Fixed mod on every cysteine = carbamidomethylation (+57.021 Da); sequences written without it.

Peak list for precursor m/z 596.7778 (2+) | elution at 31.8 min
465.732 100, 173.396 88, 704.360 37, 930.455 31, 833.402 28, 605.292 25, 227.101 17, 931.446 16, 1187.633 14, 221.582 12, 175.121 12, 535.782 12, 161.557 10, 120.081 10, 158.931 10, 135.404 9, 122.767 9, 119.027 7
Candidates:
1) FDPEVSDLDR - 99%
Theoretical neutral mass: 1191.5408 Da
Mass error: +0.2 ppm
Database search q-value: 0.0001
Species: Ferrimicrobium acidiphilum
Measured neutral mass: 1191.541 Da
Ion assignments: imm. F = 120.081; y1 = 175.121; int PE = 227.101; y8²⁺ = 465.732; y5 = 605.292; y6 = 704.360; y7 = 833.402; y8 = 930.455

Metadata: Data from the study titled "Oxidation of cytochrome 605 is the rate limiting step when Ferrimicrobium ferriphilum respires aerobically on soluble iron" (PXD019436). The sample comes from Ferrimicrobium acidiphilum DSM 19497. Sample details: run type: fraction series; strain: DSM 19497; material: cells; fraction: basic reverse phase fraction 02. Protease for the digest: trypsin. The measurements used Orbitrap Fusion as the mass spectrometer and HCD for fragmentation.